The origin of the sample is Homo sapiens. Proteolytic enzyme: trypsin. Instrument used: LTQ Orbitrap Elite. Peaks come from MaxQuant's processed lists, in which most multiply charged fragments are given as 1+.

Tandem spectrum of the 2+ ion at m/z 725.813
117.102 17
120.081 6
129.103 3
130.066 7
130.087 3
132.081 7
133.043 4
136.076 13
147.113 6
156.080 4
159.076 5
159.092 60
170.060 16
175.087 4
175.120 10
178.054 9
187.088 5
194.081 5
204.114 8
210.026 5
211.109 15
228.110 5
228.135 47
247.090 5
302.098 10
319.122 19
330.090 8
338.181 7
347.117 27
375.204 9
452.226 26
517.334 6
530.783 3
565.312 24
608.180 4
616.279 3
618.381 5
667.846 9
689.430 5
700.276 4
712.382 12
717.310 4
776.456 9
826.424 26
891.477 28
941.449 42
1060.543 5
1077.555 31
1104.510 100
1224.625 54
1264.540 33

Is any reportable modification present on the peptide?
Yes, carbamidomethylation on C2.

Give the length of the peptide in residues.
Peptide length = 10 residues.

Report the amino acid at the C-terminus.
R = arginine.

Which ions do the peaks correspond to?
y1	175.120
y2	338.181
y3	452.226
y4	565.312
y5	712.382
y6	826.424
y7	941.449
y8	1104.510
y9	1264.540
b2	347.117
a2	319.122
parent-NH3^2	717.310
internal-IN	228.135
internal-NFI	375.204
Imm-F	120.081
Imm-C(cam)	133.043
Imm-Y	136.076
Imm-W	159.092

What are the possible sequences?
WC[Carbamidomethyl]YDNFINYR
Confidence: confident
Alternatives: -

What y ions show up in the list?
y1, y2, y3, y4, y5, y6, y7, y8 and y9.

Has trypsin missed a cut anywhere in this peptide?
No, none.

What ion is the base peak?
That's y8 at m/z 1104.510, in other words the last 8 residues (YDNFINYR), charge 1+.